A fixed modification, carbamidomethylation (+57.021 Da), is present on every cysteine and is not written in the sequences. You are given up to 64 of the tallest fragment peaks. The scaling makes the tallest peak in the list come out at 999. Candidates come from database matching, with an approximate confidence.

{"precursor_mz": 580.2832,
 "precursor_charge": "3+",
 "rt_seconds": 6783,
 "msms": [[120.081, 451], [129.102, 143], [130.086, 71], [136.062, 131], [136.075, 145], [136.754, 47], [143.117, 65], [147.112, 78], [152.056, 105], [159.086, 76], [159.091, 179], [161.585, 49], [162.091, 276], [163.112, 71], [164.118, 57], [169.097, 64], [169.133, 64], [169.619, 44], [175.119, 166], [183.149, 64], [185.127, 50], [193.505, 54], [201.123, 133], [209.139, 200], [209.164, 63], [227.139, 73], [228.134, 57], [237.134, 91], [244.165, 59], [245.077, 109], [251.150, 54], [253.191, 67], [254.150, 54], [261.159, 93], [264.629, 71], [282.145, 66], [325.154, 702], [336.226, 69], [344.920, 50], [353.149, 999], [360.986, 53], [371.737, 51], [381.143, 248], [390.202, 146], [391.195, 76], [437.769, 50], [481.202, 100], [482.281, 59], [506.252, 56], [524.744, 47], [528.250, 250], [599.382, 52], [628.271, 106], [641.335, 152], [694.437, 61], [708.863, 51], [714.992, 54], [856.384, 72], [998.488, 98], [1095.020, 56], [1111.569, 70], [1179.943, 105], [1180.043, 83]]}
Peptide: HVDEFIDELLHSER (confidence 99%)
Modifications: none
Chemical formula: C76H115N21O26
Precursor mass error: -2.6 ppm
Explained intensity: 27%
Bonds covered: 9 of 13
From protein: Pre-mRNA-splicing factor 38A (PRPF38A, Q8NAV1)
Position in protein: 143-156
Species: Homo sapiens
Measured neutral mass: 1737.828 Da
Residues whose order the peaks leave open: H1-V2, D3-E4, E8-L9, S12-E13
Peak identities:
120.081 immonium F
175.119 y1
209.139 a2
237.134 b2
264.629 y4 2+
390.202 internal EFI
391.195 y3
481.202 b4
528.250 y4
628.271 b5
641.335 y5
856.384 b7
998.488 y8
1111.569 y9

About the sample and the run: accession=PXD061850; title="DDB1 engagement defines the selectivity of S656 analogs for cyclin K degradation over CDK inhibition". The analysed material came from Homo sapiens. The sample: strain: OCI-AML5; material: cells. Protease for the digest: trypsin. The measurements used Q Exactive HF as the mass spectrometer and HCD for fragmentation.